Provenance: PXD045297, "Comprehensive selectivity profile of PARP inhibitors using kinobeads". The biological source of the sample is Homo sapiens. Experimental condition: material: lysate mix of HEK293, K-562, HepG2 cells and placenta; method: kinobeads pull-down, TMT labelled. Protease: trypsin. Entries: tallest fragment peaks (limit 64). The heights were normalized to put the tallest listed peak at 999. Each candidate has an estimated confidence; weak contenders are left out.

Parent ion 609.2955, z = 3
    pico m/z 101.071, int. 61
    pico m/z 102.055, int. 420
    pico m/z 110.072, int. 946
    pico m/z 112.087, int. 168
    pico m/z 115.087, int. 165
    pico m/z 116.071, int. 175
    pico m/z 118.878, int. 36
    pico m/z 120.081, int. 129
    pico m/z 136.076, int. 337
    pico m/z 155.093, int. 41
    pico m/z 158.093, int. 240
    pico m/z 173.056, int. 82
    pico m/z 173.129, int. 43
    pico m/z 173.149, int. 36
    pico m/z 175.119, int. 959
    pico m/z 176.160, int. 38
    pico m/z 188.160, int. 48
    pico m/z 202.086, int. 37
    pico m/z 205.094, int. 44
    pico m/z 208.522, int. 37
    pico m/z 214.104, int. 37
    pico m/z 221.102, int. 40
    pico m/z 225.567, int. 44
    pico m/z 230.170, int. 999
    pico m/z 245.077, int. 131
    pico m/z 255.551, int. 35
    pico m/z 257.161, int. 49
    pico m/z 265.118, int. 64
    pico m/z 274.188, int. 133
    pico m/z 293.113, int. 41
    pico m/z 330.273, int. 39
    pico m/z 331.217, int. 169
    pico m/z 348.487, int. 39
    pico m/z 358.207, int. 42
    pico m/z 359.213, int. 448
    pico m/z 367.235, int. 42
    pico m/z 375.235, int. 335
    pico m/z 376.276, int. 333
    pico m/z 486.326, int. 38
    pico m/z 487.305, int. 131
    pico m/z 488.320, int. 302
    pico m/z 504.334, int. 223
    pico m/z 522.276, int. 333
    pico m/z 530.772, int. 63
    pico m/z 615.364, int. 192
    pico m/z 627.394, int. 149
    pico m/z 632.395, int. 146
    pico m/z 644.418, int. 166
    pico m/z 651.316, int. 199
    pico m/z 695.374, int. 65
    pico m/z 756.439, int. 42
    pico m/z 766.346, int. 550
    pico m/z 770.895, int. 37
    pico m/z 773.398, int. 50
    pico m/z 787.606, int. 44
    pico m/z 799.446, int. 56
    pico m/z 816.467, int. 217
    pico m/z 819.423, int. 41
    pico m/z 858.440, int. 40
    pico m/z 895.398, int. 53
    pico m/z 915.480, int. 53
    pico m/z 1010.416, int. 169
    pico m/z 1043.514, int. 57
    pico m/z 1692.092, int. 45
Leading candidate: (tmt)-EYEDEDGDRITVR [99%]
Calculated monoisotopic mass: 1824.8693 Da
Neutral mass: 1824.865 Da
Cleavage: one end was not made by the enzyme
Order not shown by the fragments: E5-D6, G7-D8
Fragment annotation:
230.170 → whole tag
175.119 → y1+
766.346 → b4+
359.213 → b1+
102.055 → imm(E)
136.076 → imm(Y)
375.235 → y3+
522.276 → b2+
488.320 → y4+
158.093 → y1-NH3+
816.467 → y7+
651.316 → b3+
1010.416 → b6+
331.217 → a1+
112.087 → imm(R-NH3)
644.418 → y5+
627.394 → y5-NH3+
274.188 → y2+
245.077 → internal-ED
173.056 → internal-DG
265.118 → internal-YE-CO
530.772 → y9++
1043.514 → y9-NH3+
799.446 → y7-NH3+
257.161 → y2-NH3+
358.207 → y3-NH3+
293.113 → internal-YE